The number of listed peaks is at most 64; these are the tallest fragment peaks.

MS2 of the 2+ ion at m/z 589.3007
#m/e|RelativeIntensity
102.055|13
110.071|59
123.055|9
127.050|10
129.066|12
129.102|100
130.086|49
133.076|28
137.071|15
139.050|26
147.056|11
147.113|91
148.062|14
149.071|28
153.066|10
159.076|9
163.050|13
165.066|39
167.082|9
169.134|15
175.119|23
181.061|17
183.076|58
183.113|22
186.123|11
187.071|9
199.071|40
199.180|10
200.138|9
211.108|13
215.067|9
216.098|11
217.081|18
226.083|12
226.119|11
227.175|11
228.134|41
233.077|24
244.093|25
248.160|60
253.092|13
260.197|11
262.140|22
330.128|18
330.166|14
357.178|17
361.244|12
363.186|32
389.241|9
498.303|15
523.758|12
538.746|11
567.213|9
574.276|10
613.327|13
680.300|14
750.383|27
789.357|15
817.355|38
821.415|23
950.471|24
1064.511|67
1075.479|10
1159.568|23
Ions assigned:
E immonium	102.055
H immonium	110.071
y1-H2O	129.102
y1-NH3	130.086
y1	147.113
a2	200.138
b2-NH3	211.108
internal NE-CO	216.098
internal NE-H2O	226.083
b2	228.134
internal NE	244.093
y2	248.160
internal HD	253.092
b3	357.178
y3	361.244
y4	498.303
y9-H2O++	523.758
y5	613.327
b6	680.300
y6	750.383
a7	789.357
b7	817.355
y8	950.471
y9	1064.511
Likeliest peptide: INEAHDHITK
Estimated probability: 99%
Elemental formula: C50H80N16O17
Calculated mass: 1176.5887 Da
Intensity explained: 52%
Backbone bonds with an ion: 9 of 9
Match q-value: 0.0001
Source protein: Gamma-soluble NSF attachment protein (napgb, Q6DGJ7)
Residues the ladder does not order: none

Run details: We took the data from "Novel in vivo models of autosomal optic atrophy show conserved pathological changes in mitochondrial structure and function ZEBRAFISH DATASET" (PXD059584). This sample is of Danio rerio origin. Sample details: material: larval heads. The protease here was trypsin. Which instrument? Q Exactive. The software merged each recognised isotope cluster into one peak at charge 1.